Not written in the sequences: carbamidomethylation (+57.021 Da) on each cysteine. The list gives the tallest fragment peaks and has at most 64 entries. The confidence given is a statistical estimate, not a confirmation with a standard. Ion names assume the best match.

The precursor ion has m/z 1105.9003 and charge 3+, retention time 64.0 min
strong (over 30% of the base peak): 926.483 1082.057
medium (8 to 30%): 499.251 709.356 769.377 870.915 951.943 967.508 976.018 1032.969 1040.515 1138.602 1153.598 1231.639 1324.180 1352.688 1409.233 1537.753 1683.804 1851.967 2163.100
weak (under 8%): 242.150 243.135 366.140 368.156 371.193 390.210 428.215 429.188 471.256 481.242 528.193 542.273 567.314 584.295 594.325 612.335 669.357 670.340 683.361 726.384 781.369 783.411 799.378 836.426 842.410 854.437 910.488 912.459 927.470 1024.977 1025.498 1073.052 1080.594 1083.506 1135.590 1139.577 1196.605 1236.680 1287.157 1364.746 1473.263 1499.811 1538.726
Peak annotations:
390.210  y4
584.295  y6
683.361  y7
910.488  y10
967.508  y11
1080.594  y12
1236.680  y14
1364.746  y16
1851.967  y21
926.483  y21^2+
976.018  y22^2+
2163.100  y24
1082.057  y24^2+
1138.602  y25^2+
1231.639  y26^2+
1324.180  y28^2+
1352.688  y29^2+
1409.233  y30^2+
1473.263  y32^2+
242.150  b3
371.193  b4
428.215  b5
499.251  b6
612.335  b7
669.357  b8
726.384  b9
854.437  b10
1040.515  b11
1153.598  b12
1073.052  y24-H2O^2+
1287.157  y27-NH3^2+
481.242  b6-H2O
594.325  b7-H2O
836.426  b10-H2O
1135.590  b12-H2O
471.256  a6
243.135  int(LE)
429.188  int(GGQW)
Likeliest peptide: GALEGALGGQWIPDVPVD(-18.01)GHGAGVIGGGIVGHGSAR, 85%
Modifications: dehydration on D18 | Mass error: -3.6 ppm | Explained intensity: 68% | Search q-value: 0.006 | Protein's organism: Psylliodes chrysocephalus | Observed mass: 3314.679 Da

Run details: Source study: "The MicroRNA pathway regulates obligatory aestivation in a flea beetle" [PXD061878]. Species: Psylliodes chrysocephalus. The proteins had been digested by trypsin. The spectra come from Q Exactive, and fragmentation was by HCD.